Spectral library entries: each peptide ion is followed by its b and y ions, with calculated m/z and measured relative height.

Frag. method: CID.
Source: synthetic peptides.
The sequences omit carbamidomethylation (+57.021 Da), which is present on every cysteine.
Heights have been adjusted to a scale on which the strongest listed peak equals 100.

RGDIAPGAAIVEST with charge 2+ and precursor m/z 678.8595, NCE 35
336.1401 9 y3
435.2086 12 y4
442.2408 12 b4
461.7589 18 b10++
511.2931 27 b11++
513.2780 97 b5
548.2926 9 y5
575.8144 82 b12++
610.3307 18 b6
619.3297 100 y6
738.3893 12 b8
809.4265 21 b9
844.4411 85 y9
915.4782 12 y10
922.5105 52 b10
1021.5789 42 b11
1150.6215 21 b12

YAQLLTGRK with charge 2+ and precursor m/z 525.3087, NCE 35
235.1077 16 b2
287.6872 1 y5++
303.2139 3 y2
344.2292 2 y6++
360.2354 27 y3
363.1663 52 b3
408.2585 47 y7++
443.7771 47 y8++
452.2560 6 b8++
461.2831 100 y4
476.2504 30 b4
574.3671 96 y5
589.3344 18 b5
687.4512 81 y6
690.3821 4 b6
815.5098 25 y7
886.5469 4 y8
903.5047 12 b8

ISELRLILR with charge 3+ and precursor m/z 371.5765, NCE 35
175.1190 2 y1
201.1234 6 b2
257.6892 1 y4++
288.2030 2 y2
300.1792 1 b5++
335.7398 2 y5++
356.7213 4 b6++
392.2818 7 y6++
401.2871 1 y3
443.2500 1 b4
456.8031 37 y7++
500.3191 100 y8++
514.3712 3 y4

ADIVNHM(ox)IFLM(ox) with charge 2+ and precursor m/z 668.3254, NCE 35
279.1373 29 y2
300.1554 5 b3
325.6665 16 b6++
399.2238 5 b4
412.1957 3 y6++
426.2057 58 y3
455.7262 3 b8++
469.2172 2 y7++
513.2667 3 b5
518.7513 24 y8++
529.2604 10 b9++
539.2898 5 y4
575.2934 5 y9++
585.8024 19 b10++
632.8069 5 y10++
650.3256 29 b6
686.3252 3 y5
797.3610 6 b7
823.3841 5 y6
910.4451 100 b8
937.4270 40 y7
1036.4955 6 y8
1057.5135 69 b9
1170.5975 77 b10

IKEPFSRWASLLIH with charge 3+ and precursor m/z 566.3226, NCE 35
242.1863 9 b2
269.1608 2 y2
371.2289 14 b3
382.2449 2 y3
468.2816 3 b4
495.3289 2 y4
498.2929 1 y8++
522.7849 7 b8++
541.8089 2 y9++
558.3035 3 b9++
582.3610 2 y5
615.3501 2 b5
658.3615 3 b11++
663.8695 86 y11++
702.3821 1 b6
714.9036 12 b12++
728.3908 100 y12++
771.4456 20 b13++
792.4383 9 y13++
858.4832 3 b7

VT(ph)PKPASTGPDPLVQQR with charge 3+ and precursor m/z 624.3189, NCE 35
216.1217 2 y3++
281.0897 11 b2
303.1775 9 y2
322.1979 1 y5++
337.6673 1 b6++
370.7243 73 y6++
378.1425 1 b3
381.1833 2 b7++
428.2378 2 y7++
431.2361 45 y3
460.2179 11 b9++
476.7642 64 y8++
505.2749 52 y9++
506.2374 10 b4
508.7443 8 b10++
530.3045 47 y4
555.7988 21 y10++
566.2578 95 b11++
599.3148 10 y11++
603.2902 7 b5
614.7841 24 b12++
643.3886 13 y5
671.3262 25 b13++
674.3273 5 b6
683.3597 11 y13++
720.8604 10 b14++
740.4413 100 y6
747.4072 1 y14++
761.3593 11 b7
784.8896 6 b15++
795.9335 22 y15++
848.9189 5 b16++
855.4683 8 y7
862.4070 12 b8
886.4406 1 y16++
919.4285 21 b9
952.5211 12 y8
1009.5425 2 y9
1131.5082 18 b11

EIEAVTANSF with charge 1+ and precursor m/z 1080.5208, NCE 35
367.1612 2 y3
372.1765 1 b3
438.1983 1 y4
443.2137 8 b4
539.2460 32 y5
542.2820 28 b5
638.3144 11 y6
643.3297 28 b6
709.3515 11 y7
714.3668 51 b7
828.4098 31 b8
838.3941 11 y8
915.4418 100 b9

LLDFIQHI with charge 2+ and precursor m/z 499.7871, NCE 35
227.1754 28 b2
269.1608 6 y2
342.2024 14 b3
386.7030 3 y6++
397.2194 9 y3
434.2398 38 b7++
443.2451 5 y7++
489.2708 8 b4
510.3035 12 y4
602.3548 8 b5
657.3719 17 y5
730.4134 3 b6
772.3988 100 y6
867.4723 5 b7
885.4828 5 y7

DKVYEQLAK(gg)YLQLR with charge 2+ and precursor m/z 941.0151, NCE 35
288.2030 6 y2
343.1976 10 b3
416.2616 29 y3
474.2453 1 b8++
503.2956 2 y7++
506.2609 9 b4
529.3456 34 y4
623.8669 1 y9++
635.3035 16 b5
676.8459 2 b10++
688.3882 2 y10++
692.4090 93 y5
763.3621 11 b6
769.9199 11 y11++
797.4172 3 b12++
819.4541 15 y12++
853.9592 2 b13++
876.4462 26 b7
883.5016 77 y13++
934.5469 36 y6
947.4833 7 b8
1005.5840 100 y7
1118.6681 53 y8
1189.6212 36 b9
1246.7267 56 y9
1352.6844 16 b10
1375.7692 35 y10
1465.7686 21 b11
1538.8325 42 y11
1593.8271 10 b12
1637.9010 7 y12
1706.9113 12 b13

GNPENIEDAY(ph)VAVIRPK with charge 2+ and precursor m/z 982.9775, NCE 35
398.1670 2 b4
400.2667 12 y3
512.2100 3 b5
513.3508 12 y4
606.3129 2 y10++
612.4191 27 y5
625.2940 13 b6
670.8341 3 y11++
683.4563 27 y6
727.3762 2 y12++
754.3366 10 b7
782.5247 24 y7
784.3976 12 y13++
848.9189 18 y14++
861.3984 8 b15++
869.3635 5 b8
897.4453 100 y15++
909.9247 6 b16++
940.4007 10 b9
954.4668 13 y16++
1025.5543 20 y8
1096.5914 24 y9
1183.4303 13 b10
1211.6184 26 y10
1282.4988 9 b11
1340.6610 34 y11
1353.5359 14 b12
1452.6042 7 b13
1453.7451 11 y12
1565.6884 12 b14
1567.7880 7 y13
1696.8306 2 y14
1721.7894 7 b15

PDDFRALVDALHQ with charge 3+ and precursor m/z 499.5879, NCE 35
147.0764 4 y1
213.0870 8 b2
284.1353 13 y2
316.1454 5 b5++
328.1139 24 b3
341.6796 2 y6++
351.6639 5 b6++
397.2194 4 y3
398.2216 1 y7++
408.2060 23 b7++
433.7402 2 y8++
457.7402 25 b8++
468.2565 19 y4
475.1823 2 b4
515.2536 17 b9++
550.7722 14 b10++
583.2834 28 y5
585.3250 52 y10++
607.3142 3 b11++
631.2834 3 b5
642.8384 40 y11++
675.8437 30 b12++
682.3519 15 y6
700.3519 100 y12++
702.3206 10 b6
815.4046 10 b7
866.4730 2 y8
914.4730 2 b8
1029.5000 2 b9
1100.5371 4 b10
1213.6212 13 b11

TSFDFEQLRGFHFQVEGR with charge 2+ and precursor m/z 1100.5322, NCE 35
588.3100 1 y5
673.3598 2 y11++
733.3466 2 b12++
735.3784 4 y6
737.3891 15 y12++
801.9104 2 y13++
806.8808 2 b13++
855.3519 1 b7
870.9101 3 b14++
872.4373 6 y7
875.4446 100 y14++
920.4443 3 b15++
932.9581 5 y15++
968.4360 1 b8
984.9656 2 b16++
1006.4923 2 y16++
1019.5057 3 y8
1050.0083 2 y17++
1076.5272 18 y9
1124.5371 6 b9
1328.6270 5 b11
1465.6859 4 b12
1612.7543 2 b13
1740.8129 1 b14
1968.9238 6 b16